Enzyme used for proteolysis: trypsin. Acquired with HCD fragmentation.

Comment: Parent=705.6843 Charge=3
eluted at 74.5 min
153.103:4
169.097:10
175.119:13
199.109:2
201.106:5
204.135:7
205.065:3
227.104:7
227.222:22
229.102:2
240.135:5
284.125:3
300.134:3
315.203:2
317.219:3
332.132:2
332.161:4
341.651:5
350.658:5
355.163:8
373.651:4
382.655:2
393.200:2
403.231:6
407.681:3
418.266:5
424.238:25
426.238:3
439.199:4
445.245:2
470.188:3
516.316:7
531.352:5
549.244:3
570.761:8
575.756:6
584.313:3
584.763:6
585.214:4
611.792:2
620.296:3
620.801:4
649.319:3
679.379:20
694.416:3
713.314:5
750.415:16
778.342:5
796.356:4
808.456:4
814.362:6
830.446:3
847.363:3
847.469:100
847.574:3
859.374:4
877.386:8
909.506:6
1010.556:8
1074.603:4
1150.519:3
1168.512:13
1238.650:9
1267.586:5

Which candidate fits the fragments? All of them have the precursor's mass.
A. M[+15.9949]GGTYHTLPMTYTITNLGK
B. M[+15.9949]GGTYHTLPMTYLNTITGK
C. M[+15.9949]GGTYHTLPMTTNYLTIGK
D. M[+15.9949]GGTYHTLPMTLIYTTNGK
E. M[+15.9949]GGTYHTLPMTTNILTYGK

Candidate C, M[+15.9949]GGTYHTLPMTTNYLTIGK.

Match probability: 0.99
Peak assignments: y2 (204.135) | b2 (205.065) | y3 (317.219) | b6^2 (332.132) | b7-H2O^2 (373.651) | b7^2 (382.655) | y4 (418.266) | b8^2 (439.199) | y5 (531.352) | y6 (694.416) | y7 (808.456) | b8-H2O (859.374) | b8 (877.386) | y8 (909.506) | y9 (1010.556) | y11 (1238.650)